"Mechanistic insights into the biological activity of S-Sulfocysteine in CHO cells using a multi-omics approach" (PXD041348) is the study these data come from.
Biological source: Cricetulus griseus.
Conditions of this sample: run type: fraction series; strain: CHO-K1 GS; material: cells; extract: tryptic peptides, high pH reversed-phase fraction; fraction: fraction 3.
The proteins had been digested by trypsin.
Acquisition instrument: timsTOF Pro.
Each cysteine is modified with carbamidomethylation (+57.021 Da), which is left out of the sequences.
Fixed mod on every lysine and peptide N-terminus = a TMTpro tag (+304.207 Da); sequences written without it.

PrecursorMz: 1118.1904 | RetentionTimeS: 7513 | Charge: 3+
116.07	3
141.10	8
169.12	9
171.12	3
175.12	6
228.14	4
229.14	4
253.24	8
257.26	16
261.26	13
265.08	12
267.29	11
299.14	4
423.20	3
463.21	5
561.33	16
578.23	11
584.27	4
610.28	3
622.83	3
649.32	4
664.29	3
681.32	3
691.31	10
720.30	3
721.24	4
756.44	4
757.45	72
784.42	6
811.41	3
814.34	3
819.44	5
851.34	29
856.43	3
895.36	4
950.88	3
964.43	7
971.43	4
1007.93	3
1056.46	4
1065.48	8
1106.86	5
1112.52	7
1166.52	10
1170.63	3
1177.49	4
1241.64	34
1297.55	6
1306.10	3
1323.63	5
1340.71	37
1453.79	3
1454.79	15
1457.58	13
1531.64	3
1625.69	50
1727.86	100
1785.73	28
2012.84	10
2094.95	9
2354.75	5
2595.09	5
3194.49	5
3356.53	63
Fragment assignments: y1 +R 175.12; y3 +CQ 463.21; y4 +D 578.23; y5 +L 691.31; y6 +C 851.34; y7 +L 964.43; y8 +T 1065.48; y9 +T 1166.52; y10 +M 1297.55; y11 +C 1457.58; y13 +PA 1625.69; y14 +C 1785.73; y16 +LN 2012.84; y17 2+ +V 1056.46; b2 +QQ 561.33; b4 +PV 757.45; b8 1170.63; b9 +A 1241.64; b10 +V 1340.71; b11 +L 1453.79; b13 +NC 1727.86; y11-H2O 2+ 720.30; parent-NH3 3+ 1112.52; internal PVPNSD 610.28
Candidates:
* QQPVPNSDAVLNCPACMTTLCLDCQR [0.99]
Modified residues: only the fixed ones
Formula: C130[13C]7H227N39[15N]2O46S5
Precursor mass error: +0.9 ppm
Share of listed intensity explained: 63%
Bond coverage: 18 of 25
Organism: Cricetulus griseus
Precursor neutral mass: 3351.549 Da
Stretches of unproven order: Q1-Q2, P3-V4, P5-D8, P14-A15, C24-Q25